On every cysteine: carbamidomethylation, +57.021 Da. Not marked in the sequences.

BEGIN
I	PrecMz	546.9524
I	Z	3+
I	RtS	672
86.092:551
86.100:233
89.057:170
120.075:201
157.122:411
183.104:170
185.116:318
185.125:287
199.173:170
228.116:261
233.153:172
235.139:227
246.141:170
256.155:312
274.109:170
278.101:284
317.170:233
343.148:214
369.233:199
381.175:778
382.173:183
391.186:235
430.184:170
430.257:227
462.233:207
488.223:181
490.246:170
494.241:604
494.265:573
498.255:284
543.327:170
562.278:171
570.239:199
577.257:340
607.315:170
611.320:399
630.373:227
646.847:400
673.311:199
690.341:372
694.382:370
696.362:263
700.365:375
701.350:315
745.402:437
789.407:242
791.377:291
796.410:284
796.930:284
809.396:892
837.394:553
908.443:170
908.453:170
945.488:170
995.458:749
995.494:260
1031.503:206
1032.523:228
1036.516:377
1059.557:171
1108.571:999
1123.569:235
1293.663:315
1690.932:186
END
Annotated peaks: 185.125 is b2 | 381.175 is y3 | 430.257 is y4-CH4SO | 490.246 is y9 2+ | 494.265 is y4 | 562.278 is y11 2+ | 630.373 is y6-CH4SO | 694.382 is y6 | 745.402 is y7-CH4SO | 791.377 is y7-H2O | 809.396 is y7 | 945.488 is b10 | 1032.523 is b11 | 1036.516 is y10 | 1059.557 is y11-CH4SO | 1123.569 is y11
Interpretation: ALALFSGGLDSLLSM[Oxidation]K (90%)
Calculated mass: 1637.8698 Da; Order not shown by the fragments: A1-L2, A3-F5, G8-L9, S14-K16

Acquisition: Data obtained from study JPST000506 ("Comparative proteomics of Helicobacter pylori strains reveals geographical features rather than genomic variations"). Recorded for this sample: organism: Helicobacter pylori. Digestion of the proteins employed trypsin.